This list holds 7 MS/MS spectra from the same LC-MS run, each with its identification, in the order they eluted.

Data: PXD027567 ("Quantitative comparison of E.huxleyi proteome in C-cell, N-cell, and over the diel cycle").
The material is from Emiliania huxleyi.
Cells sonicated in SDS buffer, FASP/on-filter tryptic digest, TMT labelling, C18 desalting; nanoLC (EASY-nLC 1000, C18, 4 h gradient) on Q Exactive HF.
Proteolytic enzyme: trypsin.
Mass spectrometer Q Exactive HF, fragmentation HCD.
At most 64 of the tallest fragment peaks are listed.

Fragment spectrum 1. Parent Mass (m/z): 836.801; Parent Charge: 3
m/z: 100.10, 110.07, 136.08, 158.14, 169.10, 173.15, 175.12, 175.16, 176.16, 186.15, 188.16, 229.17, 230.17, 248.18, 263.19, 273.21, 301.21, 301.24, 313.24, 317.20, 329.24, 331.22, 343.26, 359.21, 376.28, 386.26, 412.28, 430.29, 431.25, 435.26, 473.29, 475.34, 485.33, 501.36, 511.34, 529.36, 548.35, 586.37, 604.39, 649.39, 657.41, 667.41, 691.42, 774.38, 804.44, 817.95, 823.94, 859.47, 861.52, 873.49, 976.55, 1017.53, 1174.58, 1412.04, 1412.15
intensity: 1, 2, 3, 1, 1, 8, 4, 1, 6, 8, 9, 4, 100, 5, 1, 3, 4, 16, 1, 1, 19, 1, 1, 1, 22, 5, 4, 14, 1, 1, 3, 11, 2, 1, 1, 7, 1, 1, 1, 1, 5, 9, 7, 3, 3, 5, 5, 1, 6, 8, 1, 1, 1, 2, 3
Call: [+229.1629]-VTVQTDGEDK[+229.1629]DAVSEVK[+229.1629] at M+1 (near certain)
Share of listed intensity explained: 73%
Backbone bonds with an ion: 12 of 16
Order not shown by the fragments: T5-D6, G7-D9, A12-V13
Fragment annotation: 230.17: whole tag, 301.24: a1, 329.24: b1, 376.28: y1, 412.28: b2-18, 430.29: b2, 473.29: DK[+229.1629] internal, 475.34: y2, 501.36: a3, 511.34: b3-18, 529.36: b3, 586.37: y3-18, 604.39: y3, 657.41: b4, 667.41: y8^2+, 691.42: y4, 817.95: y11^2+, 823.94: b11^2+, 861.52: y6, 873.49: b6, 976.55: y7, 1174.58: b9

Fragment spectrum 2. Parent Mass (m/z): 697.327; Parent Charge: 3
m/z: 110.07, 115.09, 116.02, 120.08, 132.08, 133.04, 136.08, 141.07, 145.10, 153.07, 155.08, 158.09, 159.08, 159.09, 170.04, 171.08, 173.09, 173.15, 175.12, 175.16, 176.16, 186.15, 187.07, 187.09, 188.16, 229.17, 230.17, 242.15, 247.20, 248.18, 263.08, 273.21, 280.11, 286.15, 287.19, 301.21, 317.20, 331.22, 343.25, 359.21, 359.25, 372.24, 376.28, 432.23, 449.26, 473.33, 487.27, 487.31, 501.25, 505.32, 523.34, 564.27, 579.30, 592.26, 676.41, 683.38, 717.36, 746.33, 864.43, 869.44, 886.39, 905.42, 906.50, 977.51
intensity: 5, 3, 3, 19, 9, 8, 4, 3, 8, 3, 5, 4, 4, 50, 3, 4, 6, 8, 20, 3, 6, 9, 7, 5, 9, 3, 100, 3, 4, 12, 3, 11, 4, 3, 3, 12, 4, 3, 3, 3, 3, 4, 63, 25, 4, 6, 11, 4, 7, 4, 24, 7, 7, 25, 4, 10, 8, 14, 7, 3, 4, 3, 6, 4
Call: [+229.1629]-SDC[+57.0215]PGWTADGEC[+57.0215]FK[+229.1629] at M+2 (near certain)
Share of listed intensity explained: 57%
Backbone bonds with an ion: 8 of 13
Order not shown by the fragments: P4-G5, W6-D9, G10-E11
Fragment annotation: 120.08: immonium F, 133.04: immonium C(cam), 159.09: immonium W, 230.17: whole tag, 317.20: b1, 359.25: y1-17, 376.28: y1, 432.23: b2, 523.34: y2, 564.27: a3, 592.26: b3, 683.38: y3, 746.33: b5, 869.44: y5, 886.39: y13^2+

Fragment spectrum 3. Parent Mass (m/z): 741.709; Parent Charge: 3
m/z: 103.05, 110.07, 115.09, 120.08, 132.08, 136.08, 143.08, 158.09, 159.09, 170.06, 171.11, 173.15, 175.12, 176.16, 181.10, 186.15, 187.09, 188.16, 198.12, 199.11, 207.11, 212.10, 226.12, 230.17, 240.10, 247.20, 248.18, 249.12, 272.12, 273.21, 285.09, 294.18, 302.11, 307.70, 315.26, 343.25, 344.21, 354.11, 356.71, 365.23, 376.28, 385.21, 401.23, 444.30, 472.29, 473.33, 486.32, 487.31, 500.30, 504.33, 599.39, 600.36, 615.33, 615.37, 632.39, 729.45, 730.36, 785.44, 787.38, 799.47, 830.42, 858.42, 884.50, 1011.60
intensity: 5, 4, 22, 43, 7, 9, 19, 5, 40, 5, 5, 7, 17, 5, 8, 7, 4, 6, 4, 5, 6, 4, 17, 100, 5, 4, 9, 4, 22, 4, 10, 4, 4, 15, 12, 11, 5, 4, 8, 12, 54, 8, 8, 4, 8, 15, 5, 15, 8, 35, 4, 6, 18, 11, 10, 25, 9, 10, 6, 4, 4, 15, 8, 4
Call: [+229.1629]-NGVDN[+0.9840]GAWDSFTPQQK[+229.1629] (near certain)
Share of listed intensity explained: 64%
Backbone bonds with an ion: 11 of 15
Order not shown by the fragments: W8-T12
Fragment annotation: 120.08: immonium F, 159.09: immonium W, 171.11: TP-28 internal, 181.10: TP-18 internal, 198.12: PQ-28 internal, 199.11: TP internal, 226.12: PQ internal, 230.17: whole tag, 249.12: FT internal, 272.12: GVD internal, 302.11: WD internal, 344.21: b1, 356.71: y4-17^2+, 365.23: y4^2+, 376.28: y1, 401.23: b2, 486.32: y2-18, 487.31: y2-17, 500.30: b3, 504.33: y2, 615.33: b4, 615.37: y3-17, 632.39: y3, 729.45: y4, 730.36: b5, 787.38: b6, 830.42: a7, 858.42: b7

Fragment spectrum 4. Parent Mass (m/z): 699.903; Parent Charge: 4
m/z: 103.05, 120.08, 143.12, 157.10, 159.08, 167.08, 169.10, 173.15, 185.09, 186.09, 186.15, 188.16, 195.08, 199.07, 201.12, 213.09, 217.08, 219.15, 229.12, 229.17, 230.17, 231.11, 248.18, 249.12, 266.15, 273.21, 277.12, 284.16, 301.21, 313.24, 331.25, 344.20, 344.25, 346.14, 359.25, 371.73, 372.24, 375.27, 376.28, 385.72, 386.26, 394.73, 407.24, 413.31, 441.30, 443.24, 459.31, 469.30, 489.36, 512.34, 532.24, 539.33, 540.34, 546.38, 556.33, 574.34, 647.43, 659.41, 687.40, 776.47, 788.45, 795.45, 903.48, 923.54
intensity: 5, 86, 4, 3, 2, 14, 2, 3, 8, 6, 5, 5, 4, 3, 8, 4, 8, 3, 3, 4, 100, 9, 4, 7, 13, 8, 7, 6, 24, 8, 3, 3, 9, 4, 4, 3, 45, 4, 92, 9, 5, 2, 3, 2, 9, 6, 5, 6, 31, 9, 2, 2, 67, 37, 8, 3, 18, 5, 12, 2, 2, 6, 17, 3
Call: [+229.1629]-AAPAFTDLDTK[+229.1629]PSVFETGIK[+229.1629] at M+1 (near certain)
Share of listed intensity explained: 88%
Backbone bonds with an ion: 14 of 19
Order not shown by the fragments: L8-K11, P12-V14
Fragment annotation: 120.08: immonium F, 157.10: PS-28 internal, 159.08: TG internal, 167.08: PS-18 internal, 169.10: AP internal, 185.09: PS internal, 199.07: TD-18 internal, 201.12: DL-28 internal, 217.08: TD internal, 229.12: DL internal, 230.17: whole tag, 231.11: FT-18 internal, 249.12: FT internal, 266.15: PSV-18 internal, 273.21: a1, 277.12: FE internal, 284.16: PSV internal, 301.21: b1, 344.25: a2, 359.25: y1-17, 372.24: b2, 376.28: y1, 441.30: a3, 459.31: TK[+229.1629] internal, 469.30: b3, 489.36: y2, 512.34: a4, 532.24: PAFTD internal, 540.34: b4, 546.38: y3, 556.33: DTK[+229.1629]-18 internal, 574.34: DTK[+229.1629] internal, 647.43: y4, 659.41: a5, 687.40: b5, 776.47: y5, 788.45: b6, 795.45: b11^2+, 903.48: b7, 923.54: y6

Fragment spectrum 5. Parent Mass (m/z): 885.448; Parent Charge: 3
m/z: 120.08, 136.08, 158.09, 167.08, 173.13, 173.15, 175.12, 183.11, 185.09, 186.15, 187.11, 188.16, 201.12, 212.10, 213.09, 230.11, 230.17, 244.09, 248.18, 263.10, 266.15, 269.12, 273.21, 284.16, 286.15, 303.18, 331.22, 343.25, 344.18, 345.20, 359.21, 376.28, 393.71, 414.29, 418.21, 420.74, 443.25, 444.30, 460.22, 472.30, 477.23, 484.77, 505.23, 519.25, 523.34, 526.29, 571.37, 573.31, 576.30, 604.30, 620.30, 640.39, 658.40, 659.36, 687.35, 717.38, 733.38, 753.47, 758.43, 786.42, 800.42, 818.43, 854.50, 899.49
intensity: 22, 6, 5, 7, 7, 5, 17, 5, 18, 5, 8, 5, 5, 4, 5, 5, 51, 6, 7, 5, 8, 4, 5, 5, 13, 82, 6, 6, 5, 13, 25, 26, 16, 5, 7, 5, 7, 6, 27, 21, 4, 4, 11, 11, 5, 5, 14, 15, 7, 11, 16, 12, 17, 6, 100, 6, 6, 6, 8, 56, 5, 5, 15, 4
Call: [+229.1629]-DDLNVVTTVFDDQTQLTTDQR at M+1 (near certain)
Share of listed intensity explained: 59%
Backbone bonds with an ion: 11 of 20
Order not shown by the fragments: V6-Q15
Fragment annotation: 120.08: immonium F, 158.09: y1-17, 173.13: VT-28 internal, 175.12: y1, 183.11: VT-18 internal, 201.12: VT internal, 212.10: QT-18 internal, 230.11: QT internal, 230.17: whole tag, 244.09: DQ internal, 263.10: FD internal, 286.15: y2-17, 303.18: y2, 345.20: b1, 418.21: y3, 460.22: b2, 519.25: y4, 573.31: b3, 620.30: y5, 659.36: a4, 687.35: b4, 733.38: y6, 758.43: a5, 786.42: b5

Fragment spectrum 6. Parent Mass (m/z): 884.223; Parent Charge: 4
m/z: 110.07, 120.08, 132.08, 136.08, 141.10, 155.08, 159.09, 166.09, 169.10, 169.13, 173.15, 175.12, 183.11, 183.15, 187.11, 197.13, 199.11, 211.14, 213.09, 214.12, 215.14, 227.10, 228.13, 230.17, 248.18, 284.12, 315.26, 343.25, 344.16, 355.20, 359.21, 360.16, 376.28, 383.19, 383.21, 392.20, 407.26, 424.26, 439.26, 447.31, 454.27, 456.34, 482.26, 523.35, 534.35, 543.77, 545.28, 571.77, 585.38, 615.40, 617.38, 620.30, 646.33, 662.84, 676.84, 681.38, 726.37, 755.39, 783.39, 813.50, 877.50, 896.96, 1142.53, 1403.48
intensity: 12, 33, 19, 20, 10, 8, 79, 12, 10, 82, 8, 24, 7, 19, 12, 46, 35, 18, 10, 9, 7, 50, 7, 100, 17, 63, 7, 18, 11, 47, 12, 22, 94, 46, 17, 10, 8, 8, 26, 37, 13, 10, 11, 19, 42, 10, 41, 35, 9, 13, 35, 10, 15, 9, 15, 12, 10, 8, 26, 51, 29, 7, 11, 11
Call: [+229.1629]-EADTHPFDPLVNVQWPVPEGVVPVM[+15.9949]SAK[+229.1629] at M+1 (near certain)
Share of listed intensity explained: 61%
Backbone bonds with an ion: 14 of 27
Order not shown by the fragments: A2-D3, P6-D8, N12-Q14, W15-V22, P23-V24
Fragment annotation: 110.07: immonium H, 120.08: immonium F, 159.09: immonium W, 230.17: whole tag, 284.12: PEG internal, 344.16: PVM[+15.9949] internal, 359.21: b1, 360.16: PFD internal, 376.28: y1, 383.19: b5-18^2+, 383.21: WPV internal, 392.20: b5^2+, 407.26: y6-64^2+, 424.26: PLVN internal, 439.26: y6^2+, 447.31: y2, 482.26: PEGVV internal, 534.35: y3, 545.28: b3, 571.77: b8^2+, 617.38: y4-64, 620.30: b9^2+, 646.33: b4, 676.84: b10^2+, 681.38: y4, 726.37: b11^2+, 755.39: a5, 783.39: b5, 813.50: y6-64, 877.50: y6, 896.96: b14^2+, 1142.53: b8

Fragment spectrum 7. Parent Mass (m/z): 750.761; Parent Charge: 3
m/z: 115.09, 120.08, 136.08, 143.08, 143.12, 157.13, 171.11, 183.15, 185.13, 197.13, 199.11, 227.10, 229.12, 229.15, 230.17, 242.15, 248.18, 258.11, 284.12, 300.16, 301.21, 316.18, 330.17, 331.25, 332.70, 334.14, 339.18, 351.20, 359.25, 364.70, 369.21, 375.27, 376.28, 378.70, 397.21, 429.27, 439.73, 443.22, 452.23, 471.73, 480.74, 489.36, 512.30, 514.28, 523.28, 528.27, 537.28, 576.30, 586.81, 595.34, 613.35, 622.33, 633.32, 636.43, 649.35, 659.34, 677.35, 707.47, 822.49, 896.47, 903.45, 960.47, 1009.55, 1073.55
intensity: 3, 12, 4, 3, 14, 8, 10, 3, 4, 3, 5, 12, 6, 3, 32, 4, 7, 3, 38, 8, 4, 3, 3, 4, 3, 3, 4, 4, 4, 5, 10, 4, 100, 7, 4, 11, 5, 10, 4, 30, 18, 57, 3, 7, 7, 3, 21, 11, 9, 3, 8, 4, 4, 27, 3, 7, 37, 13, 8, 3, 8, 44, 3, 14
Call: [+229.1629]-AQM[+15.9949]TPEGIVAAIDAFIK[+229.1629] at M+1 (near certain)
Share of listed intensity explained: 73%
Backbone bonds with an ion: 12 of 16
Order not shown by the fragments: P5-E6, V9-I12
Fragment annotation: 115.09: AA-28 internal, 120.08: immonium F, 143.08: AA internal, 143.12: GI-28 internal, 157.13: AI-28 internal, 171.11: GI internal, 185.13: AI internal, 199.11: TP internal, 227.10: PE internal, 229.12: ID internal, 230.17: whole tag, 242.15: VAA internal, 284.12: PEG internal, 300.16: EGI internal, 301.21: b1, 334.14: DAF internal, 359.25: y1-17, 376.28: y1, 397.21: PEGI internal, 429.27: b2, 489.36: y2, 512.30: b3-64, 576.30: b3, 613.35: b4-64, 636.43: y3, 649.35: a4, 659.34: b4-18, 677.35: b4, 707.47: y4, 822.49: y5, 896.47: b7-64, 903.45: b6, 960.47: b7, 1009.55: b8-64, 1073.55: b8